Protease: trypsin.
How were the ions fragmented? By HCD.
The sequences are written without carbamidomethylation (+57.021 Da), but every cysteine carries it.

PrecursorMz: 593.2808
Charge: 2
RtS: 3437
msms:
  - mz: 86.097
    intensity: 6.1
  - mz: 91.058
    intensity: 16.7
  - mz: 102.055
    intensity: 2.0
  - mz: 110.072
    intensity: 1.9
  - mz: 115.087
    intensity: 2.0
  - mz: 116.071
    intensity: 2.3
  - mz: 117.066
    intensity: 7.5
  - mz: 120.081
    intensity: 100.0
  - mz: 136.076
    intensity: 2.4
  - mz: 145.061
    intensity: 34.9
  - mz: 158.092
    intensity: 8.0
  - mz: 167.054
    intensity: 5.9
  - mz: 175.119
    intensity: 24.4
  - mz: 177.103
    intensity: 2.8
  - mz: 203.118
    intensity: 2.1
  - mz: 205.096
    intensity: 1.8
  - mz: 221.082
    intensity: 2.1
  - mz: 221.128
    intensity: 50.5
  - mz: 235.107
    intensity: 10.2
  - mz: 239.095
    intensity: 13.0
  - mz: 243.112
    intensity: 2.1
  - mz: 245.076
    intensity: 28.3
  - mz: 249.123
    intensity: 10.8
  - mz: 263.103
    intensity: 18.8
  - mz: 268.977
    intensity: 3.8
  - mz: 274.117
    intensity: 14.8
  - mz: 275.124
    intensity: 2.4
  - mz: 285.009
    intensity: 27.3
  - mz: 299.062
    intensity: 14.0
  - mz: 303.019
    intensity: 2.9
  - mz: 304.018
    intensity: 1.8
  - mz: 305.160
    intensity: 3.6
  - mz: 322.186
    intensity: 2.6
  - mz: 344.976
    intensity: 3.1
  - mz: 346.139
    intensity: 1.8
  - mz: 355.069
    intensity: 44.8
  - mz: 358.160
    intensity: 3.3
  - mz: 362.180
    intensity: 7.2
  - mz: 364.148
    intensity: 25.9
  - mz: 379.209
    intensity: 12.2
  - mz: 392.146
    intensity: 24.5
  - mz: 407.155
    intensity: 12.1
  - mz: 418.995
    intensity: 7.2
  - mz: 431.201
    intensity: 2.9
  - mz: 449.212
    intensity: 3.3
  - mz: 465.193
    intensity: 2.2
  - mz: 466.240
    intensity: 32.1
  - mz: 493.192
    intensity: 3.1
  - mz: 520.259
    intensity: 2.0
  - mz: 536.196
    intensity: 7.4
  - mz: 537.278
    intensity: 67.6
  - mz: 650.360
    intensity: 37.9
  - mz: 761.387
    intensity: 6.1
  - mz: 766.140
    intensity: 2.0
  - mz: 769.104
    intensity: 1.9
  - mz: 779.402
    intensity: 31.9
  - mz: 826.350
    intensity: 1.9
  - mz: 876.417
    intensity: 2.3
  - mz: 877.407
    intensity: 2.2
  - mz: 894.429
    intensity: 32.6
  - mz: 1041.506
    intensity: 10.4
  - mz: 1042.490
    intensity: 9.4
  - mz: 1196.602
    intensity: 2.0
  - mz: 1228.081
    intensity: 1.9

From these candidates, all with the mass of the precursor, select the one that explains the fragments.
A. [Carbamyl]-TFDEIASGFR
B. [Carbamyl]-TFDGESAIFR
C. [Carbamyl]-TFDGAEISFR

Choice A ([Carbamyl]-TFDEIASGFR).

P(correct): 0.99
Assignments: 86.097 Imm-L/I; 102.055 Imm-E; 117.066 a1; 120.081 Imm-F; 145.061 b1; 158.092 y1-NH3; 175.119 y1; 177.103 GF-CO internal; 205.096 GF internal; 235.107 FD-CO internal; 245.076 DE internal; 263.103 FD internal; 274.117 b2-H2O; 305.160 y2-NH3; 322.186 y2; 358.160 DEI internal; 362.180 y3-NH3; 379.209 y3; 392.146 FDE internal; 407.155 b3; 449.212 y4-NH3; 466.240 y4; 536.196 b4; 537.278 y5; 650.360 y6; 761.387 y7-H2O; 779.402 y7; 876.417 y8-H2O; 877.407 y8-NH3; 894.429 y8; 1041.506 y9